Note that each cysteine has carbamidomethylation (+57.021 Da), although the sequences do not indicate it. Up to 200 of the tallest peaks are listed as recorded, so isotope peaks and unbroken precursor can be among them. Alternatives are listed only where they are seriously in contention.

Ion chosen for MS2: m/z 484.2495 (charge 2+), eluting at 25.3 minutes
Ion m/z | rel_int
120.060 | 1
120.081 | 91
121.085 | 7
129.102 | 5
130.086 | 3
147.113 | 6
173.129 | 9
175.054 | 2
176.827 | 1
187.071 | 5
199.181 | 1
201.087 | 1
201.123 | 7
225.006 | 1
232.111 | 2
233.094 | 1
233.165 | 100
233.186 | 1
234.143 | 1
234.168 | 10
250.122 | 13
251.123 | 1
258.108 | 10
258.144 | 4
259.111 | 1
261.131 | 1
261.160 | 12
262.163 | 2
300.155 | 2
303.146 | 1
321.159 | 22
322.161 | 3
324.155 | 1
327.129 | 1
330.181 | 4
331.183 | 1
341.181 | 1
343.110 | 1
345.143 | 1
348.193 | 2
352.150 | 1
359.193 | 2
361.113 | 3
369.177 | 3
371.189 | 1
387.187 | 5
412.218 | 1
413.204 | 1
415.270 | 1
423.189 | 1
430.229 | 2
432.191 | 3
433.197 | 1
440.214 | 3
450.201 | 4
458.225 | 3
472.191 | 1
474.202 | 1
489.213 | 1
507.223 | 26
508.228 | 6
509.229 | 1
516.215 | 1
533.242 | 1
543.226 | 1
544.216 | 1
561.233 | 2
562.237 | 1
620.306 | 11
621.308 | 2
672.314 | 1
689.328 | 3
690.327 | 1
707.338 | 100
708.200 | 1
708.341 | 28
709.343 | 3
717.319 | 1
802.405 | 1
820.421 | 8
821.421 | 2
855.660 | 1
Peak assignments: 120.081 = imm. F, 121.085 = imm. F iso1, 129.102 = y1-H2O, 130.086 = y1-NH3, 147.113 = y1, 173.129 = internal SL-CO, 201.123 = internal SL, 233.165 = a2, 234.168 = a2 iso1, 261.160 = b2, 262.163 = b2 iso1, 489.213 = b4-H2O, 507.223 = b4, 508.228 = b4 iso1, 509.229 = b4 iso2, 689.328 = b6-H2O, 690.327 = b6-H2O iso1, 707.338 = b6, 708.341 = b6 iso1, 709.343 = b6 iso2, 802.405 = y7-H2O, 820.421 = y7, 821.421 = y7 iso1
Proposed peptide: FIMDSLNK
Confidence in the match: high, 95%
Formula: C43H70N10O13S | Calculated mass: 966.4845 Da | Error: -0.0 ppm | Bond coverage: 5 of 7 | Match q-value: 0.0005 | Precursor neutral mass: 966.484 Da

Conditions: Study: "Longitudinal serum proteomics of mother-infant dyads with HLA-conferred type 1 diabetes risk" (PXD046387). The sample originates from Homo sapiens. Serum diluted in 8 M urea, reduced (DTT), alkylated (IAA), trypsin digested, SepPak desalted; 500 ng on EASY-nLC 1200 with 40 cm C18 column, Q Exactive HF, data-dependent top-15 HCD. Protease: trypsin. MS/MS on Q Exactive HF, fragmentation by HCD.